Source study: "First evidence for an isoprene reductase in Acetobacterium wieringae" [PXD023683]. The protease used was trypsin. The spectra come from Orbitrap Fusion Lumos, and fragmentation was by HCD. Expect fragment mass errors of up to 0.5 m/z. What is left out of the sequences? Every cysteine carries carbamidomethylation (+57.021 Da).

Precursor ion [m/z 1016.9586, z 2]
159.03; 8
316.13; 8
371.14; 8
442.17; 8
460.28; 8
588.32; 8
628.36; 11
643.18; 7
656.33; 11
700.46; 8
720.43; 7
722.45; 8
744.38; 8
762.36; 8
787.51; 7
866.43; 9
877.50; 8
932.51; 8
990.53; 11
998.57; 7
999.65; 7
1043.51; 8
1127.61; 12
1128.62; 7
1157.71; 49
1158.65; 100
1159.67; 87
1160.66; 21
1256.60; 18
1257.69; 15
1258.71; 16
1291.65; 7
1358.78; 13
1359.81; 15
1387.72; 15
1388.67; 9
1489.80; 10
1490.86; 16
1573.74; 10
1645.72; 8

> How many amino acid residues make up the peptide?
A total of 17 residues.

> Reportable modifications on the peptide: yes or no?
No modification to report.

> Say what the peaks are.
371.14 [b4-H2O]; 442.17 [b5-H2O]; 460.28 [b5]; 628.36 [b6-H2O]; 744.38 [y6-H2O]; 762.36 [y6]; 787.51 [y12++]; 866.43 [y14++]; 877.50 [y7]; 990.53 [y8]; 1043.51 [b9]; 1127.61 [y9]; 1256.60 [y10]; 1257.69 [y10 M+1]; 1387.72 [y11]; 1388.67 [y11 M+1]; 1573.74 [y12]; 1645.72 [b14]

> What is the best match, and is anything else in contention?
SVDSAWMEHIDNMEQLK
Probability: 99%

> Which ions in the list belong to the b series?
b5, b9 and b14.